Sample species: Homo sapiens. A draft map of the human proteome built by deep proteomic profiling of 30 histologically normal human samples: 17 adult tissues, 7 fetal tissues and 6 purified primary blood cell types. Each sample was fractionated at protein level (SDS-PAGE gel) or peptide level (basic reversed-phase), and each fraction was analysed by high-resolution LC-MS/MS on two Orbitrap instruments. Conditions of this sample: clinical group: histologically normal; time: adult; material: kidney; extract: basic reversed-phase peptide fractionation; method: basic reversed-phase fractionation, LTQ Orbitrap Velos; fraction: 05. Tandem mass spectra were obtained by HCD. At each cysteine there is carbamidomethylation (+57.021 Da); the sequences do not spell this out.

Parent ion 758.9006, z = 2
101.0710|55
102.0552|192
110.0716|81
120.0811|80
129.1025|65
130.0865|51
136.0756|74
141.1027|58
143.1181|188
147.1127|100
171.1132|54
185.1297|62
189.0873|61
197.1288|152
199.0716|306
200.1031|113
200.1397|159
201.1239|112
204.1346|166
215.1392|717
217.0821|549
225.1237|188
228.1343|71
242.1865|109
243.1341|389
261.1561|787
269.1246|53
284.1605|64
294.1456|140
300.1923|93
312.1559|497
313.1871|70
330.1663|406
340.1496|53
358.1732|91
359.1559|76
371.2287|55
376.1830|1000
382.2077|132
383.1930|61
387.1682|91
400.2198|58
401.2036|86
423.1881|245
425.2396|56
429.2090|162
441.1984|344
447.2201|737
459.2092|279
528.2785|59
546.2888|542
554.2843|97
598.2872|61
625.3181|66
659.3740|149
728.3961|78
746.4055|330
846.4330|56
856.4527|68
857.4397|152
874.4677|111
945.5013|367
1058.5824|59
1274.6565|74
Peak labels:
204.1346 → y2
261.1561 → y3
376.1830 → y4
447.2201 → y5
546.2888 → y6
659.3740 → y7
746.4055 → y8
874.4677 → y9
945.5013 → y10
1058.5824 → y11
1274.6565 → y13
243.1341 → b2
330.1663 → b3
459.2092 → b4
358.1732 → y4-18
359.1559 → y4-17
728.3961 → y8-18
856.4527 → y9-18
857.4397 → y9-17
225.1237 → b2-18
312.1559 → b3-18
441.1984 → b4-18
554.2843 → b5-18
625.3181 → b6-18
102.0552 → a1
215.1392 → a2
143.1181 → internal VA-28
171.1132 → internal VA
185.1297 → internal IA
189.0873 → internal SE-28
199.0716 → internal SE-18
200.1031 → internal AQ
201.1239 → internal LS
217.0821 → internal SE
300.1923 → internal SIV
313.1871 → internal IAQ
371.2287 → internal SIVA
400.2198 → internal IAQS
401.2036 → internal SEIA
101.0710 → Q immonium
Candidate sequences:
1. ELSEIAQSIVAN(+0.98)GKG, probability 0.99
PTMs: deamidation on N12; Calculated mass: 1515.7781 Da; Precursor mass error: +5.7 ppm; Intensity explained: 81%; Bond coverage: 12 of 14; Protein match: Fructose-bisphosphate aldolase B (ALDOB, P05062); Protein positions: 15-29; Species: Homo sapiens; Observed mass: 1515.787 Da; Order not shown by the fragments: E1-L2, K14-G15